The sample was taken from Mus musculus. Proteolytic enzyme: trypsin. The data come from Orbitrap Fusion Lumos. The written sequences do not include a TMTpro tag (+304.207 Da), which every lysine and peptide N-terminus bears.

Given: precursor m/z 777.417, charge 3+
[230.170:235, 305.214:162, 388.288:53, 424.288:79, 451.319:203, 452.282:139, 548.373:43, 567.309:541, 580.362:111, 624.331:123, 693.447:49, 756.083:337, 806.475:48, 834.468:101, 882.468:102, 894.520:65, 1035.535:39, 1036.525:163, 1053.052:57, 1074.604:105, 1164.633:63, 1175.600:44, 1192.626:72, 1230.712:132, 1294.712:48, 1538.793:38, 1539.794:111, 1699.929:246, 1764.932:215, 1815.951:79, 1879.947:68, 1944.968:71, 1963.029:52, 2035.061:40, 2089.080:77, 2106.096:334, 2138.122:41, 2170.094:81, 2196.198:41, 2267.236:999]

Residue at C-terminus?
Lysine, i.e. K.

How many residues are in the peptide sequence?
Peptide length = 15 residues.

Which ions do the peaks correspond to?
y1 at 451.319 | y2 at 580.362 | y3 at 693.447 | y5 at 894.520 | y8 at 1294.712 | y13++ at 882.468 | b1 at 452.282 | b2 at 567.309 | b3 at 624.331 | b5 at 834.468 | b7 at 1036.525 | b8 at 1192.626 | y7-CH4SO at 1074.604 | y8-CH4SO at 1230.712 | y13-CH4SO at 1699.929 | b8-NH3 at 1175.600 | a1 at 424.288 | a5 at 806.475 | a8 at 1164.633 | precursor-CH4SO+++ at 756.083 | cleaved tag at 305.214

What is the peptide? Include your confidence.
FDGPISDRPM(ox)SNLEK
Posterior probability: 99%

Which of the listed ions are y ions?
y1, y2, y3, y5, y8 and y13.

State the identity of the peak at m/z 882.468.
m/z 882.468 is labelled y13++, which refers to the last 13 residues (GPISDRPMSNLEK), charge 2+.

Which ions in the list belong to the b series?
b1, b2, b3, b5, b7 and b8.

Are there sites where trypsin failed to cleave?
It has none.